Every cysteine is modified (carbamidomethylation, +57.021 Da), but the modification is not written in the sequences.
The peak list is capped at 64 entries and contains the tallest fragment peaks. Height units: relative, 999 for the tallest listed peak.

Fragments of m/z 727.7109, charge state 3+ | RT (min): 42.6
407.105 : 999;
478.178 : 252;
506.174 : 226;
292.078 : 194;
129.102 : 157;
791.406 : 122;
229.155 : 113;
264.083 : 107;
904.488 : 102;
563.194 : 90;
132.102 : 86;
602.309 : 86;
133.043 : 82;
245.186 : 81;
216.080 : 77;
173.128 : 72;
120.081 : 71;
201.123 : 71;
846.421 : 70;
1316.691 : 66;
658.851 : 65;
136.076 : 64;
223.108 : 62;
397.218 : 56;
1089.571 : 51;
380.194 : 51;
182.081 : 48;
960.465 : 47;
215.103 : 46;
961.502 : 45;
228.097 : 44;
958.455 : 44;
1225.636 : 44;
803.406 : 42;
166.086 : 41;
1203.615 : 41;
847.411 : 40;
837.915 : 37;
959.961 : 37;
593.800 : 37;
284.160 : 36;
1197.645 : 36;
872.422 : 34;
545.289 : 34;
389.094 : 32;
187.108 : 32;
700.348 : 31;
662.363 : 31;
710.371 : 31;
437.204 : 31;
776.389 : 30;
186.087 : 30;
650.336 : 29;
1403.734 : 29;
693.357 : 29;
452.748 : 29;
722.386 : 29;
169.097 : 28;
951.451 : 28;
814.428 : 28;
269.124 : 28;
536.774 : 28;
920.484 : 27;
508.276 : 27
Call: KPGNPPAEIGQNISSNSSASIL
Reliability: 0.99
Modified residues: none
Chemical formula: C92H153N27O34
Precursor mass error: +1.6 ppm
Backbone bonds with an ion: 12 of 21
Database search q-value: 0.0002
Protein match: Bifunctional glutamate/proline--tRNA ligase (EPRS1, P07814)
Location: 800-821
Ion assignments: 132.102 y1; 245.186 y2; 269.124 int PGN; 380.194 b4-NH3; 397.218 b4; 452.748 b9++; 508.276 int PPAEI; 536.774 b11-NH3++; 545.289 b11++; 593.800 b12-NH3++; 602.309 b12++; 650.336 b13-NH3++; 658.851 b13++; 662.363 b7; 693.357 b14-H2O++; 791.406 b8; 837.915 b17-NH3++; 846.421 b17++; 847.411 y9-H2O; 904.488 b9; 959.961 b20-H2O++; 960.465 b20-NH3++; 961.502 b10; 1089.571 b11; 1203.615 b12; 1316.691 b13; 1403.734 b14

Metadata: The analysed material came from Homo sapiens. Conditions of this sample: strain: HEK 293T; extract: chymotrypsin digest. The digesting enzyme was chymotrypsin. Instrument: Q Exactive (fragmentation by HCD).